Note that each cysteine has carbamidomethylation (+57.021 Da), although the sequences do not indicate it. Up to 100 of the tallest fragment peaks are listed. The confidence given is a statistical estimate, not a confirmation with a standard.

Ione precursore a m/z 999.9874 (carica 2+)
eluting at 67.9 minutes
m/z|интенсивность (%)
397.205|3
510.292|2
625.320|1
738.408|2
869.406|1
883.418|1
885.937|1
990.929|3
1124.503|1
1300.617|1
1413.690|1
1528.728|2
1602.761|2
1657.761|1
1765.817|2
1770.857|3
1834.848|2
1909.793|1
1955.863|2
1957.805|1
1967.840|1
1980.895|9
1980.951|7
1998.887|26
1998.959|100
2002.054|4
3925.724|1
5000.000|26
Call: DIIEDICHQHLDLYSK (confidence 90%)
PTMs: only the fixed ones | Calculated mass: 1997.9517 Da | Precursor error: +4.3 ppm | Intensity explained: 60% | Backbone bonds with an ion: 11 of 15
What each peak is:
1998.959,prec
397.205,y3
1770.857,y14
1602.761,b13
510.292,y4
1765.817,b14
1528.728,y12
1834.848,b15-H2O
738.408,y6
625.320,y5
883.418,b14++
1657.761,y13
885.937,y14++
1124.503,b9
1413.690,y11
1300.617,y10

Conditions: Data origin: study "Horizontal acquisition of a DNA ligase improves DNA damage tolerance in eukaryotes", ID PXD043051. Source species: Adineta vaga. Experimental condition: material: whole animal soluble protein extract. Enzyme used for proteolysis: trypsin. Source instrument: timsTOF Pro.